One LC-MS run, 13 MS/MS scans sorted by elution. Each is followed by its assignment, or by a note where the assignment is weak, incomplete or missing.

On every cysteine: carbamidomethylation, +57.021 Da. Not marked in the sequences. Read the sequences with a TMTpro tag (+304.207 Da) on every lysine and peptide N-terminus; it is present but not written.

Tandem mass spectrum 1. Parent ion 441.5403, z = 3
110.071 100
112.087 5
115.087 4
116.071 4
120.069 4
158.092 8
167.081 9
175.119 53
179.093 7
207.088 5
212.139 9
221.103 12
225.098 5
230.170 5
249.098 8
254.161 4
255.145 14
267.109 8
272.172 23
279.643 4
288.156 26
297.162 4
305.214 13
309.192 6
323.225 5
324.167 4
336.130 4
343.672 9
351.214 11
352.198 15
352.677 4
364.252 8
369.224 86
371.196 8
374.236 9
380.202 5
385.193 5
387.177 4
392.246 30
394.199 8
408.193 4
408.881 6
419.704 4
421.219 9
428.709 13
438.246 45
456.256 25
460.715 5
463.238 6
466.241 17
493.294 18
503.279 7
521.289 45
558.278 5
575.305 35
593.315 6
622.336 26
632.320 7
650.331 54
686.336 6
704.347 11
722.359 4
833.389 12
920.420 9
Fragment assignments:
y1 +R	175.119
y2 +P	272.172
y3 +P	369.224
y5^3 +HS(ph)	225.098
b1 +S	392.246
b2 +E	521.289
b3 +E	650.331
b4^2 +H	394.199
y1-17	158.092
y2-18	254.161
y2-17	255.145
y3-18	351.214
y3-17	352.198
y4-98	438.246
y5-98	575.305
y5-98^2	288.156
y6-98	704.347
y6-98^2	352.677
y7-98	833.389
b2-18	503.279
b3-18	632.320
b4-18^2	385.193
b5-98^2	428.709
a1	364.252
a2	493.294
a3	622.336
parent-98^3	408.881
EH-18 internal	249.098
EH internal	267.109
immonium H	110.071
immonium R-17	112.087
whole tag	305.214
Hits:
* SEEHS(ph)PPR	99%
Intensity explained: 77%
Cleavages seen: 7 of 7
Residues whose order the peaks leave open: none

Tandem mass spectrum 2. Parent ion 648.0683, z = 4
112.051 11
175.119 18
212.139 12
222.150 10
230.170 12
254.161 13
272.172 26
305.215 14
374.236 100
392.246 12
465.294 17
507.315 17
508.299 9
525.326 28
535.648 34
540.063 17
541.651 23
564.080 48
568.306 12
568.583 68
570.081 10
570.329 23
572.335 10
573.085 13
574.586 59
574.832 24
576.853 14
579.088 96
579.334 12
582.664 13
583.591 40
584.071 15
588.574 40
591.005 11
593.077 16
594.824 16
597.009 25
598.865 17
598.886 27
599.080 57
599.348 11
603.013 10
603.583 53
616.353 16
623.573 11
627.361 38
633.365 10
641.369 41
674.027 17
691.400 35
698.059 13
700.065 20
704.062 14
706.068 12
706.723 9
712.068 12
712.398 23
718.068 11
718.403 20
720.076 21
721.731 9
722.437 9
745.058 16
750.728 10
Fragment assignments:
y1 +R	175.119
y2 +P	272.172
y4 +RP	525.326
y2-18	254.161
y4-18	507.315
y4-17	508.299
parent-98^4	623.573
whole tag	305.215
Hits:
* M(ox)ET(ph)PGASASSLLLPAAS(ph)RPPR	20%
* M(ox)ET(ph)PGAS(ph)ASSLLLPAASRPPR	10%
* M(ox)ET(ph)PGASAS(ph)SLLLPAASRPPR	10%
* M(ox)ET(ph)PGASASS(ph)LLLPAASRPPR	10%
The peaks do not settle the modification site.

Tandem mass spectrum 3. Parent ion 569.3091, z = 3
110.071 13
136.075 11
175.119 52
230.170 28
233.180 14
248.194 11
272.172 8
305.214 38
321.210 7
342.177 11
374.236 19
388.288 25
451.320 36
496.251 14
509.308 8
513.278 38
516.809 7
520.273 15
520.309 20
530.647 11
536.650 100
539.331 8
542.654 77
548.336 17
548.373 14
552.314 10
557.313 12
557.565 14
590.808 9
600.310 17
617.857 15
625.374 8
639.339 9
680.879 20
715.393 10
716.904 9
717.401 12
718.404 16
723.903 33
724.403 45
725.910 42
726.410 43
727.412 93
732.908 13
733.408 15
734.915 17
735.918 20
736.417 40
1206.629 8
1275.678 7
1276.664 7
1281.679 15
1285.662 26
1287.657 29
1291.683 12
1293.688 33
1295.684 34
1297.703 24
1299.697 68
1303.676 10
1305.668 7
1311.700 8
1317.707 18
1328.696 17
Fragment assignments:
y1 +R	175.119
y5	513.278
y6 +S	600.310
y7^2 +K	516.809
y9^2 +TT	617.857
y3-17	342.177
y5-17	496.251
b5-98^2	548.336
b7-98^2	625.374
parent-98^3	536.650
whole tag	305.214
Hits:
* S(ph)TTKSPGPSR	95%
Intensity explained: 22%
Cleavages seen: 5 of 9
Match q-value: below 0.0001
Residues whose order the peaks leave open: P6-S9

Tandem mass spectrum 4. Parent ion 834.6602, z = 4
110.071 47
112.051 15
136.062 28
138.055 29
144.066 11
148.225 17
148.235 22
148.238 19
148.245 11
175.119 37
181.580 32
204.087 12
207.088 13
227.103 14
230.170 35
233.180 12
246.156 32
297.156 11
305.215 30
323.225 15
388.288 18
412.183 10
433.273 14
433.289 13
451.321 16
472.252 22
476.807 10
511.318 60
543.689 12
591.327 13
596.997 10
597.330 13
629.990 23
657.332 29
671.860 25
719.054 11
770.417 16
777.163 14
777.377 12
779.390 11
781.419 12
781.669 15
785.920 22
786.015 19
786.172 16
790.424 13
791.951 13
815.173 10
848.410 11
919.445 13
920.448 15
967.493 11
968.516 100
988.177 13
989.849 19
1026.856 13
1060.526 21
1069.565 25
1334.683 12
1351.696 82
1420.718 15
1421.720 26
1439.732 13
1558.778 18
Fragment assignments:
y1 +R	175.119
y2 +A	246.156
y4 +PE	472.252
y6 +GQ	657.332
y7 +L	770.417
y9 +PT	968.516
y10 +T	1069.565
y13 +PGQ	1351.696
b1 +Q	433.273
b2^2 +K	433.289
b3^2 +S	476.807
y14-98	1420.718
y15-98^2	779.390
b4-98^2	511.318
b9-98^2	791.951
PE internal	227.103
GQPE internal	412.183
immonium H	110.071
whole tag	305.215
Hits:
* QKSS(ph)PVNNHHS(ph)PGQTPTLGQPEAR	98%
Intensity explained: 44%
Cleavages seen: 11 of 23
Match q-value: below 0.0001
Residues whose order the peaks leave open: S4-S11, P12-Q14, P16-T17, G19-Q20, P21-E22

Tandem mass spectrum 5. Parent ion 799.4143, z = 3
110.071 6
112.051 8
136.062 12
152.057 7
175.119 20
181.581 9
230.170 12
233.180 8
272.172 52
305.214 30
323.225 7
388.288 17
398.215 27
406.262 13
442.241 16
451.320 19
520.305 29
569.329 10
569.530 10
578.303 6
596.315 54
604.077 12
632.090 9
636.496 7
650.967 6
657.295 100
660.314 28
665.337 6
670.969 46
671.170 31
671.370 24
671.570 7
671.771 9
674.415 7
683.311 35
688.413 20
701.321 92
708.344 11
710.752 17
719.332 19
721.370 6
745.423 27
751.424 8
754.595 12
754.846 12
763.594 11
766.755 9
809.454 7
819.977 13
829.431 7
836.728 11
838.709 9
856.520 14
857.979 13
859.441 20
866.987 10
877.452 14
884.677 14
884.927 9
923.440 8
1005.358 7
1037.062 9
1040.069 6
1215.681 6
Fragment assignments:
y1 +R	175.119
y6	660.314
b1 +T	406.262
b2 +N	520.305
b7^2	688.413
y6-64	596.315
y9-98	923.440
b10-98^2	819.977
parent-98^3	766.755
whole tag	305.214
Hits:
* TNPPTQKPPS(ph)PPM(ox)SGR	90%
Intensity explained: 20%
Cleavages seen: 5 of 15
Residues whose order the peaks leave open: P3-K7, P8-S10, P11-G15

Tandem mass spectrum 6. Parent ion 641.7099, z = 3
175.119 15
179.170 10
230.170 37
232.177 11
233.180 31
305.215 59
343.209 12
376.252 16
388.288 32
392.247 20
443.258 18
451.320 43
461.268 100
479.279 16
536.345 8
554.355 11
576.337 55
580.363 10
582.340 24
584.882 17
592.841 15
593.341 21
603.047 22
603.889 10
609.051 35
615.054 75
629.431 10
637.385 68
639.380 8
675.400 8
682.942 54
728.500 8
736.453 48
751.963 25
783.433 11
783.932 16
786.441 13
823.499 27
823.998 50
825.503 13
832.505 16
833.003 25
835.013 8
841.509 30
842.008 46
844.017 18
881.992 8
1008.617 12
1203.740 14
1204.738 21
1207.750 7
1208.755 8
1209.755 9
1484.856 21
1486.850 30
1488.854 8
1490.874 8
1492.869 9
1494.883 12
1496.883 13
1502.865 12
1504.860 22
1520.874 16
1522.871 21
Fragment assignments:
y1 +K	451.320
y2 +E	580.363
y3 +G	637.385
y4 +V	736.453
y5^2 +K	584.882
y7^2 +PV	682.942
b1 +S	392.247
b2-98	461.268
parent-98^3	609.051
PVK internal	629.431
PVKV internal	728.500
whole tag	305.215
Hits:
* SS(ph)PVKVGEK	99%
Intensity explained: 32%
Cleavages seen: 7 of 8
Residues whose order the peaks leave open: P3-V4

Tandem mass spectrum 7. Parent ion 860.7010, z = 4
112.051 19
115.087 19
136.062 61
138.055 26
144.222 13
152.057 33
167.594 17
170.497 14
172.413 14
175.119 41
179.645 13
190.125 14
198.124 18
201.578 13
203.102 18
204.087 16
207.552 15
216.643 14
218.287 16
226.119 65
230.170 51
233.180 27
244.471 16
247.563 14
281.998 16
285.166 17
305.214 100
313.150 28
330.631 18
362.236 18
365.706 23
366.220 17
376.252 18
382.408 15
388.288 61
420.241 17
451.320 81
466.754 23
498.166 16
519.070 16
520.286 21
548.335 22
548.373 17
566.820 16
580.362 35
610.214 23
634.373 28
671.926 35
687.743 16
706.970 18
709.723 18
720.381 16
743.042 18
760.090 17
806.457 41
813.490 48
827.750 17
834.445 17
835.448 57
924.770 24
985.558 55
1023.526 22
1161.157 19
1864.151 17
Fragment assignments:
y1 +K	451.320
y4 +PQH	813.490
y6^2 +PK	671.926
b1 +D	420.241
b3 +TL	634.373
b5 +SN	835.448
y12-98^2	985.558
whole tag	305.214
Hits:
* DTLSNPQSPQPS(ph)PYNSPKPQHK	45%
* DTLSNPQSPQPSPYNS(ph)PKPQHK	35%
* DTLSNPQS(ph)PQPSPYNSPKPQHK	5%
The peaks do not settle the modification site.

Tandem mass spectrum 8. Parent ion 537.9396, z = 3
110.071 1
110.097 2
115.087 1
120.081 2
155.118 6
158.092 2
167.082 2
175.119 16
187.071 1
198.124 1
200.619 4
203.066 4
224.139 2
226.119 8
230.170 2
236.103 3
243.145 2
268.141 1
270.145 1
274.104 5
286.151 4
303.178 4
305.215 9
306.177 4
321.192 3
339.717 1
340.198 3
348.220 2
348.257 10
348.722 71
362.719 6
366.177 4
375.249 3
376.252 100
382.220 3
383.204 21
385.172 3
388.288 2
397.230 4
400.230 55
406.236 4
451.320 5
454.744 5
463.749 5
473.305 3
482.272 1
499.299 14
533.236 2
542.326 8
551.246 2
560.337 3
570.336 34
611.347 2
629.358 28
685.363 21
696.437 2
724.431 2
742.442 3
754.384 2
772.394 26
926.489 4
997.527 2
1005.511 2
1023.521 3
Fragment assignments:
y1 +R	175.119
y2 +Q	303.178
y3 +P	400.230
y3^2	200.619
y4 +V	499.299
y5 +A	570.336
y6 +D	685.363
y7 +S	772.394
b1 +A	376.252
b2 +P	473.305
b3 +S	560.337
y1-17	158.092
y2-17	286.151
y3-18	382.220
y3-17	383.204
y4-17	482.272
y7-18	754.384
b3-18	542.326
b4-98	629.358
b5-98	742.442
a1	348.257
DA internal	187.071
PQ-28 internal	198.124
SD internal	203.066
PQ internal	226.119
SDA internal	274.104
whole tag	305.215
Hits:
* APSS(ph)LSDAVPQR	85%
* APS(ph)SLSDAVPQR	10%
The peaks do not settle the modification site.
Intensity explained: 69%
Cleavages seen: 10 of 11
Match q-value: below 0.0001
Residues whose order the peaks leave open: S4-L5

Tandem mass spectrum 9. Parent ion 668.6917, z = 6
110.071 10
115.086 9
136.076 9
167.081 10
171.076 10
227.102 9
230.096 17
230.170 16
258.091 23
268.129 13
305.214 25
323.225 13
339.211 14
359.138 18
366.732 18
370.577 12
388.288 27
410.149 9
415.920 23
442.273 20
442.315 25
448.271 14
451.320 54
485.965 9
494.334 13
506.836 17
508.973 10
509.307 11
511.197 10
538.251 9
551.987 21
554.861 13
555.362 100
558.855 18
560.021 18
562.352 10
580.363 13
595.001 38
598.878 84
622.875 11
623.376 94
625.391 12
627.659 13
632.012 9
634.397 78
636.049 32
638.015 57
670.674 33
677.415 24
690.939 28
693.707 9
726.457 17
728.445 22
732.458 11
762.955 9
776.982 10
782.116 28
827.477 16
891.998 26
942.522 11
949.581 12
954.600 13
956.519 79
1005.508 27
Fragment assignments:
y1 +K	451.320
y2^2 +K	442.315
y3^2 +E	506.836
y4^3 +P	370.577
y5^2 +S	598.878
y6^2 +A	634.397
y7^2 +I	690.939
y8^2 +A	726.457
y9^2 +T	776.982
b1 +H	442.273
b2 +I	555.362
b3^2 +K	494.334
b4^2 +E	558.855
b5^2 +E	623.376
b5^3	415.920
b6^3 +P	448.271
b7^2 +L	728.445
b7^3	485.965
b10^3 +S(ph)EE	627.659
b11^2 +E	1005.508
b11^3	670.674
y6-18^2	625.391
y12-17^2	942.522
b8-98^2	762.955
b9-98^2	827.477
b10-98^2	891.998
b11-98^2	956.519
EP internal	227.102
PC-28 internal	230.096
PC internal	258.091
PCT internal	359.138
KE internal	562.352
immonium H	110.071
whole tag	305.214
Hits:
* HIKEEPLS(ph)EEEPCTSTAIASPEKK	99%
Intensity explained: 66%
Cleavages seen: 18 of 23
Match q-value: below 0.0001
Residues whose order the peaks leave open: S8-E10, P12-S15

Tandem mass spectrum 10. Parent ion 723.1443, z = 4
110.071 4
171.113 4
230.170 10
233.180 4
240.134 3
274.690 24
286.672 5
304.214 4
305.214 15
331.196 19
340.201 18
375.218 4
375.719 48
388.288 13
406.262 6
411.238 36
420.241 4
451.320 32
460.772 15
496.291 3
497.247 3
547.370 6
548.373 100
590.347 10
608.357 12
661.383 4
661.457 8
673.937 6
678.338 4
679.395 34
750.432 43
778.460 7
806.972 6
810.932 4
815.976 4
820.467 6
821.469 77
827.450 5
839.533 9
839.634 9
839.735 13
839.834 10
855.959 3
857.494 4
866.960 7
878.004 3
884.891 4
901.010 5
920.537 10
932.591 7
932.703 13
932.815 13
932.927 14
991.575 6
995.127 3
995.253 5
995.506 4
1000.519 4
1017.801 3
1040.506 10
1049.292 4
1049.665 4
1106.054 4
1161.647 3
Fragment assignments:
y1 +K	451.320
y2 +P	548.373
y2^2	274.690
y3 +L	661.457
y12^2	827.450
y13^2 +G	855.959
b1 +T	406.262
b3 +TT	608.357
b4 +A	679.395
b5 +A	750.432
b6 +A	821.469
b7 +V	920.537
b8 +A	991.575
y12-98^2	778.460
y13-98^2	806.972
y14-98^2	857.494
y15-98^2	901.010
b3-18	590.347
b4-18	661.383
b10-18	1161.647
b16-98^2	866.960
b20-18^2	1106.054
AV internal	171.113
whole tag	305.214
Hits:
* TTTAAAVASTGPSSRS(ph)PSTLLPK	60%
* TTTAAAVASTGPS(ph)SRSPSTLLPK	15%
* TTTAAAVASTGPSS(ph)RSPSTLLPK	15%
* TTTAAAVASTGPSSRSPS(ph)TLLPK	5%
The peaks do not settle the modification site.

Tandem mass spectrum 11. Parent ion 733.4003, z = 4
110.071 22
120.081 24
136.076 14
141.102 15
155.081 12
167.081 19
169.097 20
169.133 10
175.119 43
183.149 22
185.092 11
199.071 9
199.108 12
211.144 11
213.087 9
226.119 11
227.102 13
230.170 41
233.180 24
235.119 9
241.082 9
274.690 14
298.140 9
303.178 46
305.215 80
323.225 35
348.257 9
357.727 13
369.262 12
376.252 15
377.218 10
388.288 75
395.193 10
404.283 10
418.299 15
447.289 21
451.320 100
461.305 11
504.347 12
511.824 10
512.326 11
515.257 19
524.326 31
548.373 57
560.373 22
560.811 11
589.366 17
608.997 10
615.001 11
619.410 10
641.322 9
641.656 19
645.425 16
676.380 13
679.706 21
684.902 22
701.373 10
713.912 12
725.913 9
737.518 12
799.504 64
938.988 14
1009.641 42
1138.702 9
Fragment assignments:
y1 +R	175.119
y5	589.366
y7 +PI	799.504
y9 +PL	1009.641
b11^3	641.322
whole tag	305.215
b11^3+i	641.656
Hits:
* S(ph)RSESDSEKVQPLPISTIIR	20%
* SRSES(ph)DSEKVQPLPISTIIR	15%
* SRS(ph)ESDSEKVQPLPISTIIR	10%
* SRSESDS(ph)EKVQPLPISTIIR	10%
The peaks do not settle the modification site.

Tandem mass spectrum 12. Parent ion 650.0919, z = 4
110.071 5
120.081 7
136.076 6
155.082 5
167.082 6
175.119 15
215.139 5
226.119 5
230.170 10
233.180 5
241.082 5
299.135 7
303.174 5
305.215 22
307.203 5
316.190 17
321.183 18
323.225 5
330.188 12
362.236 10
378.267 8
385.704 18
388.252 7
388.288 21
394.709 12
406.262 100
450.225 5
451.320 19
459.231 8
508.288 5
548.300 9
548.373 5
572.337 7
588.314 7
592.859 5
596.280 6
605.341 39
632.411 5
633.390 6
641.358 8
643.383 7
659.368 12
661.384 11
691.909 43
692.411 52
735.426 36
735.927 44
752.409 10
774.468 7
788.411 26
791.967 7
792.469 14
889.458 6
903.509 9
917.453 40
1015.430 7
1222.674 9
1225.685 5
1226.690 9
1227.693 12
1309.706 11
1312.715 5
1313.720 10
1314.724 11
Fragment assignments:
y1 +R	175.119
y4 +GLY	508.288
y5 +P	605.341
y5^2	303.174
y6 +F	752.409
y7^2 +K	592.859
y8^2 +T	643.383
y9^2 +P	691.909
y10^2 +S	735.426
y11^2 +I	791.967
b1 +T	406.262
b6	1015.430
y5-17	588.314
b3-98	572.337
b4-98	659.368
b5-98	788.411
b6-98	917.453
a1	378.267
PG internal	155.082
immonium F	120.081
immonium Y	136.076
whole tag	305.215
y9^2+i	692.411
y10^2+i	735.927
Hits:
* TPS(ph)SEEISPTKFPGLYR	55%
* TPSS(ph)EEISPTKFPGLYR	45%
The peaks do not settle the modification site.

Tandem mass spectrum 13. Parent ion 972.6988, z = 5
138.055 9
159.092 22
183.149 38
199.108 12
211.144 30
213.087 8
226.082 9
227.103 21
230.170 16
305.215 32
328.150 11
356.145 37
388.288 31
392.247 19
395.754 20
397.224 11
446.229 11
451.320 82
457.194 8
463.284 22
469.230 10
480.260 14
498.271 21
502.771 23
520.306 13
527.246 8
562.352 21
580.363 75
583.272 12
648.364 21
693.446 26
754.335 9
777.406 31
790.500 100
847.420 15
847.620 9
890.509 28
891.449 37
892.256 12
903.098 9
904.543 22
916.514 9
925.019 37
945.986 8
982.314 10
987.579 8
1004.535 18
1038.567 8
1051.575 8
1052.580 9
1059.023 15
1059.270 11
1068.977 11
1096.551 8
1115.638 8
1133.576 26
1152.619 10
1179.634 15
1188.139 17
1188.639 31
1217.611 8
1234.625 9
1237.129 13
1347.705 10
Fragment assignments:
y1 +K	451.320
y2 +E	580.363
y3 +L	693.446
y4 +P	790.500
y4^2	395.754
y5 +N	904.543
y6 +M(ox)	1051.575
y8 +GA	1179.634
b1 +S	392.247
b2 +A	463.284
b3 +G	520.306
b4 +Q	648.364
b5 +E	777.406
b6 +N	891.449
b7 +L	1004.535
b8 +E	1133.576
b9 +T	1234.625
b10 +L	1347.705
b11^2 +K	890.509
b17^2	1237.129
y2-18	562.352
y6-64	987.579
y8-64	1115.638
b12-98^2	925.019
b16-98^2	1152.619
b17-98^2	1188.139
PL-28 internal	183.149
TP internal	199.108
PL internal	211.144
PE internal	227.103
PET internal	328.150
PEE internal	356.145
PLW internal	397.224
TPEE internal	457.194
PEEI internal	469.230
PLWT internal	498.271
PETQA internal	527.246
PEEIN internal	583.272
immonium W	159.092
whole tag	305.215
y6+i	1052.580
b17-98^2+i	1188.639
Hits:
* SAGQENLETLKS(ph)PETQAPLWTPEEINQGAM(ox)NPLEK	98%
Intensity explained: 79%
Cleavages seen: 19 of 34
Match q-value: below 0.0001
Residues whose order the peaks leave open: S12-A17, P18-Q27, G28-A29

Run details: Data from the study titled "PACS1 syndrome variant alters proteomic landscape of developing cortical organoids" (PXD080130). Source species: Homo sapiens. Experimental condition: material: cortical organoids. The proteins had been digested by trypsin. Peptides were fragmented with HCD and the spectra were recorded on Orbitrap Fusion Lumos.